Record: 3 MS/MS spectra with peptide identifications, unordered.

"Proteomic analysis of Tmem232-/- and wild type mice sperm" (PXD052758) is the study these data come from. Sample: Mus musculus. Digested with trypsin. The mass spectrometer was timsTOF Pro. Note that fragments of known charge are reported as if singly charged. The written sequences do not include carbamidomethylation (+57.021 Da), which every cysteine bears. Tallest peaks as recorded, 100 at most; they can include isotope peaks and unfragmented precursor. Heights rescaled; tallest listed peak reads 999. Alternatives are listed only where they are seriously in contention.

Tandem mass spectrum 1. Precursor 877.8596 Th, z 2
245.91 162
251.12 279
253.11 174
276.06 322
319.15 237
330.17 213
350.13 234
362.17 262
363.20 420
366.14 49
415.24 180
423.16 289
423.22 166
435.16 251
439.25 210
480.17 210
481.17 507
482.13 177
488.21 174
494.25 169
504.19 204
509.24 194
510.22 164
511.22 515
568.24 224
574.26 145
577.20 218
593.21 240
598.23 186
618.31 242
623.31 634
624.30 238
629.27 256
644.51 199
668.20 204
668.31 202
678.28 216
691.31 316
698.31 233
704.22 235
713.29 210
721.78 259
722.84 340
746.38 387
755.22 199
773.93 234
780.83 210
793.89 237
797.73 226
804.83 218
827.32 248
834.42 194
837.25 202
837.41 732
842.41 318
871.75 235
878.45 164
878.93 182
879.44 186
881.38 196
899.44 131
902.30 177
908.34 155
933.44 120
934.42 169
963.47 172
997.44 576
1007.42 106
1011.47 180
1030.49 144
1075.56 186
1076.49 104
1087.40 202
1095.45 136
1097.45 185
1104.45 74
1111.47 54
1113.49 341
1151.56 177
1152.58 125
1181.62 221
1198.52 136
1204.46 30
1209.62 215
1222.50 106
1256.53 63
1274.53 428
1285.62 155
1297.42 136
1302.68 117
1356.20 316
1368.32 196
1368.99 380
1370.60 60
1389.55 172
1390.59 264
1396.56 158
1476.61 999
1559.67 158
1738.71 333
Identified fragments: {"251.12": "a2", "350.13": "int(FSD)", "362.17": "int(LM(ox)T)", "481.17": "b4", "488.21": "int(CDVL)", "510.22": "y4", "623.31": "y5", "629.27": "y10-NH3^2", "837.41": "y7", "997.44": "y8", "1111.47": "y9", "1256.53": "y10-H2O", "1274.53": "y10", "1389.55": "y11", "1476.61": "y12"}
Match: MFSDYNCDVLM(ox)TDK
Confidence in the match: 99%

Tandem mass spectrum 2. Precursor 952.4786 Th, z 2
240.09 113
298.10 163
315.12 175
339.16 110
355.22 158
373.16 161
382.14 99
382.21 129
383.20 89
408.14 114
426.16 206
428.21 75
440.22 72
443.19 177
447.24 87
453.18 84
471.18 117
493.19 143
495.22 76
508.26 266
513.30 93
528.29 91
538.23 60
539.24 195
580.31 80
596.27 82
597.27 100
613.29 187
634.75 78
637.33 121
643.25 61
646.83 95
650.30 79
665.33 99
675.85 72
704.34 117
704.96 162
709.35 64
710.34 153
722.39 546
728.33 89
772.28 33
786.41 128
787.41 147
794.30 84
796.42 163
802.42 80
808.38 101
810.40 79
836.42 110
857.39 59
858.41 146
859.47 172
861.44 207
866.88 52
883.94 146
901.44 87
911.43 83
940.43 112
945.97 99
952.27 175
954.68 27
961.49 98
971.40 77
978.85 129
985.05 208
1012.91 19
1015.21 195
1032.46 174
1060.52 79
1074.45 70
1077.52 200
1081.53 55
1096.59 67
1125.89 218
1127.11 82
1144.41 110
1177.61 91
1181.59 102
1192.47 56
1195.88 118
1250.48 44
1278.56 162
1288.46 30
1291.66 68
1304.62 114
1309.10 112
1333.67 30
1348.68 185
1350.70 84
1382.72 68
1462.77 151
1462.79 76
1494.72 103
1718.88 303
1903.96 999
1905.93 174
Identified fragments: {"298.10": "b3-NH3", "426.16": "b4-NH3", "443.19": "b4", "447.24": "int(LWF)", "508.26": "y3", "539.24": "b5-NH3", "596.27": "b6-NH3", "613.29": "b6", "637.33": "y10-H2O^2", "709.35": "b7-NH3", "722.39": "y5", "786.41": "y13-H2O^2", "810.40": "b8-NH3", "859.47": "y6", "1077.52": "y8", "1291.66": "y10", "1348.68": "y11", "1718.88": "y14"}
Match: ANEQLGLTSMHTLWFR
Confidence in the match: 98%

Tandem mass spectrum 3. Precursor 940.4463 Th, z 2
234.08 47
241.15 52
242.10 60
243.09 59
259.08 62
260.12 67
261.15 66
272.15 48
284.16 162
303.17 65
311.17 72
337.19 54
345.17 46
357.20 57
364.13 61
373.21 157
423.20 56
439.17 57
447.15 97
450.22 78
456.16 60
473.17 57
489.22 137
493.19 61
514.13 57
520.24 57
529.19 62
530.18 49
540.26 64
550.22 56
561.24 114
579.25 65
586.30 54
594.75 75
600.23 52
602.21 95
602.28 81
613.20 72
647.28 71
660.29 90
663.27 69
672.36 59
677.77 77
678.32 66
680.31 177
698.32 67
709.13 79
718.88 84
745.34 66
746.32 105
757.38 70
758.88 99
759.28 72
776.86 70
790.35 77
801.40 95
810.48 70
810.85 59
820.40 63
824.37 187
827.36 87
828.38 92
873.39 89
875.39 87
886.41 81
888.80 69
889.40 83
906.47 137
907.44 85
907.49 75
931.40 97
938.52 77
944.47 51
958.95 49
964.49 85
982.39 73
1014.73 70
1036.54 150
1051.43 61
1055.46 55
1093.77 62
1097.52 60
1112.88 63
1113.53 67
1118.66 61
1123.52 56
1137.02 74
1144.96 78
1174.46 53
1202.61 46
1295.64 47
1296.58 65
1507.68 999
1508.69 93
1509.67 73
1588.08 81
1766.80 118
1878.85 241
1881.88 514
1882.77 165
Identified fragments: {"284.16": "b3-H2O", "345.17": "y3-H2O", "373.21": "b4", "450.22": "y4", "473.17": "int(PDME)", "561.24": "y5-H2O", "579.25": "y5", "602.21": "int(PDMEE)", "663.27": "y6-NH3", "680.31": "y6", "698.32": "b7-H2O", "745.34": "y13-H2O^2", "824.37": "y15-H2O^2", "827.36": "b8-H2O", "875.39": "y16-NH3^2", "906.47": "y8", "1507.68": "y13", "1508.69": "y13 M+1", "1766.80": "y16"}
Match: ITSAPDMEEILTESESK
Confidence in the match: 90%